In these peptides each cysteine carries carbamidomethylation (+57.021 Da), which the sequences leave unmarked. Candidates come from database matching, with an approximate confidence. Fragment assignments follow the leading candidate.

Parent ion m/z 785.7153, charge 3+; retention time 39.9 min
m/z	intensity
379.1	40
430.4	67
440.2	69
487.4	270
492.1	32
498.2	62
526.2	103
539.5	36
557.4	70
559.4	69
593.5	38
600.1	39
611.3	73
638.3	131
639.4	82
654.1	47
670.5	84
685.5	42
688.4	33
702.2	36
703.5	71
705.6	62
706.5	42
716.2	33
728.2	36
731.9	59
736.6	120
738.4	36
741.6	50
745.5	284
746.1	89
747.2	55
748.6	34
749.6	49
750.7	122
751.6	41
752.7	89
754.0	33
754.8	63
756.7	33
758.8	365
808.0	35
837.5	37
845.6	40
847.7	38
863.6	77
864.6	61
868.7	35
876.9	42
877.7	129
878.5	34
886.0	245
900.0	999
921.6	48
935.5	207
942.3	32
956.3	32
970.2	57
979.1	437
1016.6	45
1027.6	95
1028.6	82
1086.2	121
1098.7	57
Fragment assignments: 750.7: y14²⁺; 808.0: y16²⁺; 900.0: y18²⁺; 935.5: y19²⁺; 979.1: y20²⁺; 1086.2: y22²⁺; 557.4: b6; 745.5: y7-H2O
Ranking:
- LADVSAPSGGPPPPHS[+27.9949]PYSGPPSR (0.55)
- LADVSAPSGGPPPPHSPYS[+27.9949]GPPSR (0.10)
- LADVSAPS[+27.9949]GGPPPPHSPYSGPPSR (0.10)
- LADVSAPSGGPPPPHSPYSGPPS[+27.9949]R (0.05)
- something else (0.20)
Neutral mass: 2354.124 Da

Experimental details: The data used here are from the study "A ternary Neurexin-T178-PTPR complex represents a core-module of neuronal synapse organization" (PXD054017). Species listed for the study: Mus musculus and Rattus norvegicus. Recorded for this sample: material: brain membrane fraction; genotype: NRX3 knockout; treatment: affinity purification with anti-NRX3; method: Orbitrap Elite, CID top10. Digestion was done with trypsin. How were the ions fragmented? By CID. Fragments were measured at unit resolution, so match them within 0.5 m/z.